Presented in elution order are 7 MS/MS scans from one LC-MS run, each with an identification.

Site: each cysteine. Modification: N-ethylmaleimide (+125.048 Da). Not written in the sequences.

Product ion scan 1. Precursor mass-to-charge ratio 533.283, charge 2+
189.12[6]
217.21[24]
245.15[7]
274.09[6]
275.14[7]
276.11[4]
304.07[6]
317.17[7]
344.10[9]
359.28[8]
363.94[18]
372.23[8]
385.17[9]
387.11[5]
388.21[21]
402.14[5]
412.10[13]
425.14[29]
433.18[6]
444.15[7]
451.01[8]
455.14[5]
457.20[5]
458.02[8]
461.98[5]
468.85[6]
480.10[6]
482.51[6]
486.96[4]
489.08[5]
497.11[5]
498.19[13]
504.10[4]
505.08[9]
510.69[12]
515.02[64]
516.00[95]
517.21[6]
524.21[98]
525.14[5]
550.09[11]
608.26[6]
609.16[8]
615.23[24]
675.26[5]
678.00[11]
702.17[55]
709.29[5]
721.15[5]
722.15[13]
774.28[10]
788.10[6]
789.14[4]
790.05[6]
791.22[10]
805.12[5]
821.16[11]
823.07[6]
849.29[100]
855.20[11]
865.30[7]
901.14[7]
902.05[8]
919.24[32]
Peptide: TDFSVQLQK
Conf.: 0.99
Observed mass: 1064.551 Da
Fragment annotation: y(2) = 275.14, b(3) = 363.94, y(3) = 388.21, y(7) 2+ = 425.14, b(4) = 451.01, y(4) = 516.00, parent-H2O 2+ = 524.21, b(5) = 550.09, y(5) = 615.23, b(6) = 678.00, y(6) = 702.17, b(7)-NH3 = 774.28, b(7) = 791.22, y(7) = 849.29, b(8) = 919.24

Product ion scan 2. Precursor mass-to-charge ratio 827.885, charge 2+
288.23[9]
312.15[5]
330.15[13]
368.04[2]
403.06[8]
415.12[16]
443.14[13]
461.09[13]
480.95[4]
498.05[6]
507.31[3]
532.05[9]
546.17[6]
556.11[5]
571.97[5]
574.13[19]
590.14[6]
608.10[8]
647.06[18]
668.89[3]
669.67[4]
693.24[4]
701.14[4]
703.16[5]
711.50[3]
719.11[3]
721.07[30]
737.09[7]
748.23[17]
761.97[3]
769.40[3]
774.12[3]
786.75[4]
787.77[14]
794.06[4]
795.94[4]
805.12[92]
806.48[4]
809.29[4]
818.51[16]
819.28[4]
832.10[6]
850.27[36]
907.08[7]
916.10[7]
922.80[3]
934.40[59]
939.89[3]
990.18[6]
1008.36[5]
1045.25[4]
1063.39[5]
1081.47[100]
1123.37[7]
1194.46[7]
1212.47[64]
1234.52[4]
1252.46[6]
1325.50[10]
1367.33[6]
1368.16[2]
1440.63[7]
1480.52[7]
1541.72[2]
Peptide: ITDIMFEGTDEDLR
Conf.: 0.99
Observed mass: 1653.755 Da
Fragment annotation: y(2) = 288.23, b(3)-H2O = 312.15, b(3) = 330.15, y(3) = 403.06, a(4) = 415.12, b(4) = 443.14, y(4) = 532.05, a(5) = 546.17, b(5)-H2O = 556.11, b(5) = 574.13, y(5) = 647.06, a(6) = 693.24, b(6)-H2O = 703.16, b(6) or y(12) 2+ = 721.07, y(6) = 748.23, y(7) = 805.12, parent-H2O 2+ = 818.51, b(7) = 850.27, y(8) = 934.40, b(9) = 1008.36, y(9)-H2O = 1063.39, y(9) = 1081.47, b(10) = 1123.37, y(10)-H2O = 1194.46, y(10) = 1212.47, b(11)-H2O = 1234.52, b(11) = 1252.46, y(11) = 1325.50, b(12) = 1367.33, b(12) iso1 = 1368.16, y(12) = 1440.63, b(13) = 1480.52, y(13) = 1541.72

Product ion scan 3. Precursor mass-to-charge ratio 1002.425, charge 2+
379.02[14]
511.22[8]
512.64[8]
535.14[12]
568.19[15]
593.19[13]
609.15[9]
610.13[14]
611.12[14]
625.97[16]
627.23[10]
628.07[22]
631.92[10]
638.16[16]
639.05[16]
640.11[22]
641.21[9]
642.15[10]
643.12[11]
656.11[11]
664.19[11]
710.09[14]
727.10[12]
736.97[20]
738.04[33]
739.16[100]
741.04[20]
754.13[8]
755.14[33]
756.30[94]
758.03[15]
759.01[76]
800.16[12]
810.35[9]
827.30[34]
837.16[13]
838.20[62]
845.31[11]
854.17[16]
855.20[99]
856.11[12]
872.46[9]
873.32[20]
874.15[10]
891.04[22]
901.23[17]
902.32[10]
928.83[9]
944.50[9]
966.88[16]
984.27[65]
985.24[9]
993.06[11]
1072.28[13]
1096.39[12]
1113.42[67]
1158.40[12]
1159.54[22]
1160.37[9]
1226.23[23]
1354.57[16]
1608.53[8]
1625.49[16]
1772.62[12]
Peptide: ECYEQINGDYEGVFGR
Conf.: 0.99
Observed mass: 2002.835 Da
Fragment annotation: y(3) = 379.02, y(5) = 535.14, y(6) = 664.19, y(7)-NH3 = 810.35, y(7) = 827.30, b(6)-H2O = 873.32, y(10)-NH3 = 1096.39, y(10) = 1113.42, y(12) = 1354.57, b(13)-NH3 = 1608.53, b(13) = 1625.49, b(14) = 1772.62

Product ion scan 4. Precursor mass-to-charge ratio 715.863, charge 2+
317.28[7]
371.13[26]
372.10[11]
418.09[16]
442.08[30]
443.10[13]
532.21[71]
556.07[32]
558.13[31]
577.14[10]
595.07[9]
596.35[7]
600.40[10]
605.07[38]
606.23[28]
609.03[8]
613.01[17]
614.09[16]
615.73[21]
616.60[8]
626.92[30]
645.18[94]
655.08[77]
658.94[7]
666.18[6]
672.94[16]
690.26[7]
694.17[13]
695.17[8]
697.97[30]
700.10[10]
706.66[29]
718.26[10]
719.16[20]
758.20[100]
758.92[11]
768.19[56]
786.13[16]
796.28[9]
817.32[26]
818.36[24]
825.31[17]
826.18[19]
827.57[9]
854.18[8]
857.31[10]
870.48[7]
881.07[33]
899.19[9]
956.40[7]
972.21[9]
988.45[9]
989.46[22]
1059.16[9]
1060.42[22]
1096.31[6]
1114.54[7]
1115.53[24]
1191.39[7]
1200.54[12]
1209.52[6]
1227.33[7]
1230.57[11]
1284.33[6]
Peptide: ETCDVIINTLGK
Conf.: 0.99
Taxon: Mus musculus; Observed mass: 1429.711 Da
Fragment annotation: y(3) = 317.28, y(4) = 418.09, y(5) = 532.21, b(4)-H2O = 556.07, y(6) = 645.18, b(5)-H2O = 655.08, b(5) = 672.94, parent-H2O 2+ = 706.66, y(7) = 758.20, b(6)-H2O = 768.19, b(6) = 786.13, y(8) = 857.31, b(7) = 899.19, y(9) = 972.21, b(9)-H2O = 1096.31, b(9) = 1114.54, y(10) = 1200.54, b(10)-H2O = 1209.52, b(10) = 1227.33, b(11) = 1284.33

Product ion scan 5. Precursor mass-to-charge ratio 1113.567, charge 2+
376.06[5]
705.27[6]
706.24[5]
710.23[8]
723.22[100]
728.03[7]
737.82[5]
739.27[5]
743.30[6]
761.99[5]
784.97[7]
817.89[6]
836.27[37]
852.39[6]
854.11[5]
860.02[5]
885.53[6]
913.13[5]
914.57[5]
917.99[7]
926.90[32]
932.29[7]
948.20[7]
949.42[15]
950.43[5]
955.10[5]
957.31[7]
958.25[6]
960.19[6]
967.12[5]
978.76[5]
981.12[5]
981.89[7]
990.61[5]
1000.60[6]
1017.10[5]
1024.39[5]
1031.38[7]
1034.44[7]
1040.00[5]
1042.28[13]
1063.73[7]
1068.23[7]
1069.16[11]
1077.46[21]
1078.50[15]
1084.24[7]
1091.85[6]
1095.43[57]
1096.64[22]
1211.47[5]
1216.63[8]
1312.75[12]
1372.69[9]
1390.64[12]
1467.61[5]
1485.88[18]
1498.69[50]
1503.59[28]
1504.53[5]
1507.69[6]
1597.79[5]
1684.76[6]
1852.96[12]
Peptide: SASQPASVGETVYLLPYSTQK
Conf.: 0.99
Observed mass: 2225.119 Da
Fragment annotation: y(3) = 376.06, y(6)-H2O = 705.27, b(8)-H2O = 710.23, y(6) = 723.22, y(7) = 836.27, y(17) 2+ = 926.90, y(8)-NH3 = 932.29, y(8) = 949.42, y(8) iso1 = 950.43, y(19) 2+ = 1034.44, y(9)-NH3 = 1095.43, y(10) = 1211.47, y(11) = 1312.75, b(14)-H2O = 1372.69, b(14) = 1390.64, b(15)-H2O = 1485.88, y(13) = 1498.69, b(15) = 1503.59, b(15) iso1 = 1504.53, y(14) = 1597.79, y(15) = 1684.76, y(17) = 1852.96

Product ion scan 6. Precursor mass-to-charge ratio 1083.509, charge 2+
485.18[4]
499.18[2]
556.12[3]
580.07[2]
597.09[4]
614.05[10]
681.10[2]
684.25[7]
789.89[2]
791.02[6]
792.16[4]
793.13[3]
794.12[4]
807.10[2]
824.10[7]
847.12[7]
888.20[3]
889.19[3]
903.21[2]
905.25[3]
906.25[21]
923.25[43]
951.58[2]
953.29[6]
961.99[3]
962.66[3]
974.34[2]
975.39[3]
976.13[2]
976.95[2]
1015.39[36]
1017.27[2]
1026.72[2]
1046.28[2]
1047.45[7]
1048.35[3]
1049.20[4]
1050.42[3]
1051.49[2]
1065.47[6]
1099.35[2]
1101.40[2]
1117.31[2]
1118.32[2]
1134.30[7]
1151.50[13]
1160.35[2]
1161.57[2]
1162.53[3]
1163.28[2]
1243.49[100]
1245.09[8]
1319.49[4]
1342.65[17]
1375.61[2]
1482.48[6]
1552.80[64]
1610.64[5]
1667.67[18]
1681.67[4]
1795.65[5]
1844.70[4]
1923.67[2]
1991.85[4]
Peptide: NQQQDPLVCPAYQAYFR
Conf.: 0.99
Observed mass: 2165.003 Da
Fragment annotation: y(3) = 485.18, b(4) = 499.18, y(4) = 556.12, b(5)-NH3 = 597.09, b(5) = 614.05, y(5) = 684.25, b(7)-NH3 = 807.10, b(7) = 824.10, y(6) = 847.12, b(8)-H2O = 905.25, b(8)-NH3 = 906.25, b(8) = 923.25, y(8) = 1015.39, b(9)-NH3 = 1134.30, b(9) = 1151.50, y(9) = 1243.49, b(11) = 1319.49, y(10) = 1342.65, b(12) = 1482.48, y(12) = 1552.80, b(13) = 1610.64, y(13) = 1667.67, b(14) = 1681.67, y(14) = 1795.65, b(15) = 1844.70, y(15) = 1923.67, b(16) = 1991.85

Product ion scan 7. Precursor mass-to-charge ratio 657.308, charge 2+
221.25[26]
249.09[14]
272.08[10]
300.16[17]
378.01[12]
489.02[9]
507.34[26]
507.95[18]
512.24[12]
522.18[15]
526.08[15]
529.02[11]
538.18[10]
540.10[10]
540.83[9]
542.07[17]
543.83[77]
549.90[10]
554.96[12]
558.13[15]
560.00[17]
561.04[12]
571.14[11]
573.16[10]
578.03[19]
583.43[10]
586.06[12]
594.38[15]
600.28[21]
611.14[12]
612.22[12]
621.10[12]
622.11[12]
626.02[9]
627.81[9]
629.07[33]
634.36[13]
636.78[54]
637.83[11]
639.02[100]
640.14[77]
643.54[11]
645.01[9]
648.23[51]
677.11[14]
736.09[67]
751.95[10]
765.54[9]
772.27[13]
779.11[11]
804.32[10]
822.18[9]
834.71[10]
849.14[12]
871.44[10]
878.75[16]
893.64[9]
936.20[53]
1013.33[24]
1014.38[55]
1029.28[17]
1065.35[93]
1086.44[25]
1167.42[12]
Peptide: TFESLVDFCK
Conf.: 0.99
Taxon: Mus musculus; Observed mass: 1312.601 Da
Fragment annotation: b(2) = 249.09, b(3) = 378.01, y(3) = 522.18, b(5)-H2O = 560.00, b(5) = 578.03, y(4) = 636.78, y(4) iso1 = 637.83, parent-H2O 2+ = 648.23, b(6) = 677.11, y(5) = 736.09, y(6) = 849.14, y(7) = 936.20, y(8) = 1065.35, b(9) = 1167.42

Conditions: Digestion protease: trypsin. Fragmentation: CID; instrument: Orbitrap Fusion Lumos. MS2 resolution: low (0.5 m/z tolerance).